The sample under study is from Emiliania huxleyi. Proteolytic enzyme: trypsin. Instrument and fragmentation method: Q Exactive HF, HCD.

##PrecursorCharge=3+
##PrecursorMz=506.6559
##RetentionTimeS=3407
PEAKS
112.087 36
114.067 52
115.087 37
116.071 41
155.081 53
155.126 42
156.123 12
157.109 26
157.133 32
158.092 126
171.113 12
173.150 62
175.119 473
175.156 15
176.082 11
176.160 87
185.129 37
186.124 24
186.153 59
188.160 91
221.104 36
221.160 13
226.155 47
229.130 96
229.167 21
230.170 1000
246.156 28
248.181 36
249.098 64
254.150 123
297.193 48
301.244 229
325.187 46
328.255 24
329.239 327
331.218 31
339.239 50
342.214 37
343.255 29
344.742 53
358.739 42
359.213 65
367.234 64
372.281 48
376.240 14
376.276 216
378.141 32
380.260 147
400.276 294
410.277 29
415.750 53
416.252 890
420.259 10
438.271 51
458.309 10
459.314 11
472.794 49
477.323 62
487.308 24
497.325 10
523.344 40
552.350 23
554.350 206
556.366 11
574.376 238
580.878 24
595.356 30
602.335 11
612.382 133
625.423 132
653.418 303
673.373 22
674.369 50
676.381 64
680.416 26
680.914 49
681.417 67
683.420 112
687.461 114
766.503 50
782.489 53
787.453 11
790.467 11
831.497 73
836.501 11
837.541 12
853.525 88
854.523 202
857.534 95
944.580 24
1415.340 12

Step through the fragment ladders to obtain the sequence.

Precursor m/z 506.6559, charge 3+, neutral mass 1516.946 Da.

We read the y series from the C-terminus, starting from water plus a proton (19.018):
y1 376.276: +357.258 = K(+229.16)
y2 477.323: +101.047 = T
y3 574.376: +97.053 = P
y4 687.461: +113.085 = L/I
How far from the last y ion to MH+? 830.49 = residues left unassigned

From the N-terminus, the b series, with one proton (1.007) as its origin:
b1 359.213: +358.206 = E with the terminal +229.16
b3 831.497: +472.284 = a gap consistent with D + K(+229.16)
b4 944.580: +113.083 = L/I
The whole peptide (MH+ - H2O) lies 555.36 above the last b ion, matching residues left unassigned

What the steps support is [TMT6plex]-E<gap 472.284>LPTK[TMT6plex]; they leave the rest open. Leu and Ile weigh the same, so both are written L.

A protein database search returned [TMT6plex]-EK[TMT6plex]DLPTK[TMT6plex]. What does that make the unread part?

Gap 472.284 -> K[TMT6plex]D (472.285)
The peptide's calculated mass is 1516.943 Da.

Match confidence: 99%
Fragment annotation:
  230.170 whole tag
  331.218 a1+
  358.739 b2++
  359.213 b1+
  376.276 y1+
  416.252 b3++
  459.314 y2-H2O+
  472.794 b4++
  477.323 y2+
  556.366 y3-H2O+
  574.376 y3+
  687.461 y4+
  831.497 b3+
  944.580 b4+